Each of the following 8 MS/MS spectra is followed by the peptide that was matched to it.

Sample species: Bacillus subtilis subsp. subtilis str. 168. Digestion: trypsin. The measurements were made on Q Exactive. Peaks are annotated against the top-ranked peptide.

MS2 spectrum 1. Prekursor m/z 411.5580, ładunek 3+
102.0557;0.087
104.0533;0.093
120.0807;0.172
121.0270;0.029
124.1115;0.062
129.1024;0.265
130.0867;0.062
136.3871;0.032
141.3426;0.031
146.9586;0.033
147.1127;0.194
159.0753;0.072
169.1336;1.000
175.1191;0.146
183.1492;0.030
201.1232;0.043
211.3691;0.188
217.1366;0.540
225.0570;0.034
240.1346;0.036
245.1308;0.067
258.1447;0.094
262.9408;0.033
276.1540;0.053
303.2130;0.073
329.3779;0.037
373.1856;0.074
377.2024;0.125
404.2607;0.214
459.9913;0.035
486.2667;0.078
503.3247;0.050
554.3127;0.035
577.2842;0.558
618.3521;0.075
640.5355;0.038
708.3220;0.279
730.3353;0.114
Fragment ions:
y1 175.1191
y2 303.2130
y3 404.2607
y4 503.3247
y5 618.3521
b3 373.1856
b4 486.2667
b6 730.3353
immonium E 102.0557
Peptide call: SRELEDVTKR
Reliability: 99%

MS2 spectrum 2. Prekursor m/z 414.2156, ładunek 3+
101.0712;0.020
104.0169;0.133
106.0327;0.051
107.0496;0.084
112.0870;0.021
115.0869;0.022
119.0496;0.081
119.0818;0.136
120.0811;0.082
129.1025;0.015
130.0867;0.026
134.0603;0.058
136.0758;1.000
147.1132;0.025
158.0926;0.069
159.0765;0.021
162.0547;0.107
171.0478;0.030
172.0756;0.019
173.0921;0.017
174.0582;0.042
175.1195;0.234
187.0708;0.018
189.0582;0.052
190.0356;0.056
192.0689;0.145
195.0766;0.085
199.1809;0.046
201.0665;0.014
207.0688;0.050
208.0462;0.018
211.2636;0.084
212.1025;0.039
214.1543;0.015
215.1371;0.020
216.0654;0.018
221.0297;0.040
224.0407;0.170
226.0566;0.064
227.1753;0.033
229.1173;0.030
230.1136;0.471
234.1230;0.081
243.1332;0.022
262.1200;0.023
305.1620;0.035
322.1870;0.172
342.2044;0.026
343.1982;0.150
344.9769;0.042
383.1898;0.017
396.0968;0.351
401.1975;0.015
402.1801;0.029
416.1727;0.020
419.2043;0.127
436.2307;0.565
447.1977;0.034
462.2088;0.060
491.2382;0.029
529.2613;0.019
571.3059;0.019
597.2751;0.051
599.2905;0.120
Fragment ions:
y1 175.1195
y2 322.1870
y3 436.2307
y4 599.2905
b2 230.1136
b3 343.1982
b5 571.3059
y1-NH3 158.0926
y2-NH3 305.1620
y3-NH3 419.2043
b2-H2O 212.1025
int DA-CO 159.0765
int DA 187.0708
int IL-CO 199.1809
int IL 227.1753
int LD 229.1173
int NF-CO 234.1230
int NF 262.1200
int ILD 342.2044
immonium Q 101.0712
immonium R-NH3 112.0870
immonium F 120.0811
immonium Y 136.0758
Peptide call: TQILDAYNFR
Reliability: 99%

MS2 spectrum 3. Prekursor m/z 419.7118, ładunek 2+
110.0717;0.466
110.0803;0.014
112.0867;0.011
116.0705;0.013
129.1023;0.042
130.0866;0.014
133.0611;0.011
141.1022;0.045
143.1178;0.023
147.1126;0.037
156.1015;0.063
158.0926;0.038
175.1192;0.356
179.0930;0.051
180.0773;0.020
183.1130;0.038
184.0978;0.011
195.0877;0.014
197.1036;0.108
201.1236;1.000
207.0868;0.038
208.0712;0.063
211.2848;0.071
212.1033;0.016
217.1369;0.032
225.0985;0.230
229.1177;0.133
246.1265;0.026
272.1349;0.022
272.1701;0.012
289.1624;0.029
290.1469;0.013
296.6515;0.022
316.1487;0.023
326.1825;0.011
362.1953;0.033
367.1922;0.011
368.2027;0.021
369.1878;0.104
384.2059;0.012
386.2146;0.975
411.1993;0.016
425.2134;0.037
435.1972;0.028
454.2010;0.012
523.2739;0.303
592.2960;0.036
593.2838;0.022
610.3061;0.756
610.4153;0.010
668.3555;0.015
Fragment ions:
y1 175.1192
y2 289.1624
y3 386.2146
y4 523.2739
y5 610.3061
y6 2+ 362.1953
b2 229.1177
b3 316.1487
y1-NH3 158.0926
y2-NH3 272.1349
y3-H2O 368.2027
y3-NH3 369.1878
y5-H2O 592.2960
y5-NH3 593.2838
y5-H2O 2+ 296.6515
b4-H2O 435.1972
a2 201.1236
parent-NH3 2+ 411.1993
int SH-CO 197.1036
int SH-H2O 207.0868
int PN 212.1033
int SH 225.0985
immonium H 110.0717
immonium R-NH3 112.0867
Peptide call: DISHPNR
Reliability: 99%

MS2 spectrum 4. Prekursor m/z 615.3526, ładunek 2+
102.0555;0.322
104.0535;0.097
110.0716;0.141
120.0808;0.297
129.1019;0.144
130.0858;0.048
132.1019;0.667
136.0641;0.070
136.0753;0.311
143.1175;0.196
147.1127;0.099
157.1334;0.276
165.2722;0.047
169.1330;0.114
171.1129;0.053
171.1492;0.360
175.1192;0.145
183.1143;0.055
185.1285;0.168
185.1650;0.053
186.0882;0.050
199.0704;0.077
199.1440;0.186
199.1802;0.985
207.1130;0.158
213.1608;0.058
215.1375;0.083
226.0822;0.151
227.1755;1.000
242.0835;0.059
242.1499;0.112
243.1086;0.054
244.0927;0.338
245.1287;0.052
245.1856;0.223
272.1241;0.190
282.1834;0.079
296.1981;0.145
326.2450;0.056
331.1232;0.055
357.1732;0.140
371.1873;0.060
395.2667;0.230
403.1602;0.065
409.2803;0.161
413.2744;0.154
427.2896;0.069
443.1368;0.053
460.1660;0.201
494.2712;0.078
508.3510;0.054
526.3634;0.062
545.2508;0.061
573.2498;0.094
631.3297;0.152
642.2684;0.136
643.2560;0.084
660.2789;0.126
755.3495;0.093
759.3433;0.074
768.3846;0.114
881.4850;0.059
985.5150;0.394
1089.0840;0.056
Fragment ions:
y1 132.1019
y2 245.1856
b2 227.1755
b3 326.2450
b4 413.2744
b5 526.3634
b9 985.5150
b4-H2O 395.2667
b5-H2O 508.3510
a2 199.1802
int SEN 331.1232
int SENE 460.1660
immonium E 102.0555
Peptide call: ILVSLSENEIL
Reliability: 99%

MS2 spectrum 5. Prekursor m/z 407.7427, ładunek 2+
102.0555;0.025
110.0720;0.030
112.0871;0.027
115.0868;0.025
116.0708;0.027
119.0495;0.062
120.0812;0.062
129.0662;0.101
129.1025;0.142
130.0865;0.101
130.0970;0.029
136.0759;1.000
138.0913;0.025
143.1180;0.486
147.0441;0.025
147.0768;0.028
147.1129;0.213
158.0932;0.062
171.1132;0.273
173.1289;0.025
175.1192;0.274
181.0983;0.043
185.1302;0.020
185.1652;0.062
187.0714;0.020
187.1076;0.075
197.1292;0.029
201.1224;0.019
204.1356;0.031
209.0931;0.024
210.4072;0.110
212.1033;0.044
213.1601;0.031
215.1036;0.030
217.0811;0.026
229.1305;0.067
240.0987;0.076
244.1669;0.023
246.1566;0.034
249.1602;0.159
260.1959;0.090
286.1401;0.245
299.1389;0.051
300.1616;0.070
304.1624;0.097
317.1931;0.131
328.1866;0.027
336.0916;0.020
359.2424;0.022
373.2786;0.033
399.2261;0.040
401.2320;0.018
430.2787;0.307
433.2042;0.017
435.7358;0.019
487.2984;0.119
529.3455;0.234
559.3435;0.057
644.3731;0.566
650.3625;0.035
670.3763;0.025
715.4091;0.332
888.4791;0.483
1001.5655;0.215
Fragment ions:
y1 175.1192
y2 246.1566
y3 317.1931
y4 430.2787
y5 529.3455
y6 644.3731
y7 715.4091
b2 171.1132
b3 286.1401
y1-NH3 158.0932
y2-NH3 229.1305
a2 143.1180
parent-NH3 2+ 399.2261
int IA 185.1302
int VI-CO 185.1652
int AD 187.0714
int DV-CO 187.1076
int VI 213.1601
int DV 215.1036
int DVI 328.1866
immonium R-NH3 112.0871
Peptide call: VADVIAAR
Reliability: 99%

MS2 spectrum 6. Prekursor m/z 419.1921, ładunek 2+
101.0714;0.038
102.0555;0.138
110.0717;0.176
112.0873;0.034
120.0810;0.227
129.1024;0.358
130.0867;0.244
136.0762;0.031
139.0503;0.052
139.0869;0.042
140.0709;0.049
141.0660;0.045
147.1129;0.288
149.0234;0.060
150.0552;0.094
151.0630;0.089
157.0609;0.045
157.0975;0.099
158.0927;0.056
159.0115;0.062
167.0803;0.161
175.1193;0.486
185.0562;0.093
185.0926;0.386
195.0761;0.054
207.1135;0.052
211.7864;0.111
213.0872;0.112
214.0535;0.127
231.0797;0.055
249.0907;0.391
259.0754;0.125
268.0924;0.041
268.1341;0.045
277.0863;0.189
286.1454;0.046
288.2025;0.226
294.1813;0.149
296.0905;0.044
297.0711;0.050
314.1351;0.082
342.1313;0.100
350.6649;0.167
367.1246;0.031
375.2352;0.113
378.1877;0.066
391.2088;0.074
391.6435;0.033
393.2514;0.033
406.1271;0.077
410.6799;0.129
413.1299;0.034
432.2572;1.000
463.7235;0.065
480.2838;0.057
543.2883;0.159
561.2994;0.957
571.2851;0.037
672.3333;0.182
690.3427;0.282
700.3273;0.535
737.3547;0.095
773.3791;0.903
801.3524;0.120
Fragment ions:
y1 175.1193
y2 288.2025
y3 375.2352
y4 432.2572
y5 561.2994
y6 690.3427
b2 277.0863
b3 406.1271
y1-NH3 158.0927
y5-H2O 543.2883
y6-H2O 672.3333
b2-CH4SO 213.0872
b2-H2O 259.0754
b3-CH4SO 342.1313
a2 249.0907
parent-NH3 2+ 410.6799
immonium E 102.0555
immonium R-NH3 112.0873
Peptide call: M[Oxidation]EEGSLR
Reliability: 99%

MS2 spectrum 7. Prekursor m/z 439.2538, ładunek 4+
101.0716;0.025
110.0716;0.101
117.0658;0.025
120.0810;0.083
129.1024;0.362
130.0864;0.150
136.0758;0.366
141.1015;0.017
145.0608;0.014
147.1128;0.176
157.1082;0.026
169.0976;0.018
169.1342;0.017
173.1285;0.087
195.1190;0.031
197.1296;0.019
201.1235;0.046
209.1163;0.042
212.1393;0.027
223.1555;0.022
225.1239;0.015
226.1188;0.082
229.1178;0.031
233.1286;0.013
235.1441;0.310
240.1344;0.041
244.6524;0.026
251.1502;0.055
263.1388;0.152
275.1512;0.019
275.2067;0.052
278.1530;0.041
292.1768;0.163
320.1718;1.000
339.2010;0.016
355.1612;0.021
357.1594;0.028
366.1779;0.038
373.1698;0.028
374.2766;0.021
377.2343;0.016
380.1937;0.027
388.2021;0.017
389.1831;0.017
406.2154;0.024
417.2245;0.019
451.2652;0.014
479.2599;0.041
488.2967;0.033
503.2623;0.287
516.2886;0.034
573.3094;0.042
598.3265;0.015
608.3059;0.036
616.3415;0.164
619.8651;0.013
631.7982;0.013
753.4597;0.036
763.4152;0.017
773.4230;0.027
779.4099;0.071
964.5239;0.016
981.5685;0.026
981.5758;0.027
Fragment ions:
y1 147.1128
y2 275.2067
y3 374.2766
y6 753.4597
y6 2+ 377.2343
y8 981.5758
y11 2+ 619.8651
b2 320.1718
b3 417.2245
b3 2+ 209.1163
b4 516.2886
b5 573.3094
b7 773.4230
y1-H2O 129.1024
y1-NH3 130.0864
b5-H2O 2+ 278.1530
a2 292.1768
a4 488.2967
int GS-CO 117.0658
int GS 145.0608
int PV-CO 169.1342
int SI-CO 173.1285
int PV 197.1296
int SI 201.1235
int LH-CO 223.1555
int ID 229.1178
int LH 251.1502
int DLH 366.1779
int GSID 373.1698
int HLE 380.1937
int IDLH 479.2599
immonium H 110.0716
immonium Y 136.0758
Peptide call: RYPVGSIDLHLEVKK
Reliability: 99%

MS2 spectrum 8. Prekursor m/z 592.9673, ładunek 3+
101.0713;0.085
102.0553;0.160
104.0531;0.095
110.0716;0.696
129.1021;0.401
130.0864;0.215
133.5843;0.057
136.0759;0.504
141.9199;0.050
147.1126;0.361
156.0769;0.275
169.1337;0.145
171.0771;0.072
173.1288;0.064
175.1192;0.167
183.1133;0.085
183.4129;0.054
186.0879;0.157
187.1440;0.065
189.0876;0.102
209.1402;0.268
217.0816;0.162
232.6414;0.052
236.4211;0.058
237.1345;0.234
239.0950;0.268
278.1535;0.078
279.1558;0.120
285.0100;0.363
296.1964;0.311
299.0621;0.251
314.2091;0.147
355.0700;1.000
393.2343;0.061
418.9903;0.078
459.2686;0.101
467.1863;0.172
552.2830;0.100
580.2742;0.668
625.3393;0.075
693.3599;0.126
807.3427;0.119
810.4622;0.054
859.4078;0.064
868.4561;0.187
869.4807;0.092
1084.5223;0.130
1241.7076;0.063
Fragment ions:
y1 147.1126
y5 625.3393
y8 868.4561
y10 1084.5223
b2 237.1345
b4 467.1863
b5 580.2742
b6 693.3599
y1-H2O 129.1021
y1-NH3 130.0864
a2 209.1402
int LLS-H2O 296.1964
int LLS 314.2091
immonium Q 101.0713
immonium E 102.0553
immonium H 110.0716
Peptide call: HVDDLLSEGSVNHQVK
Reliability: 90%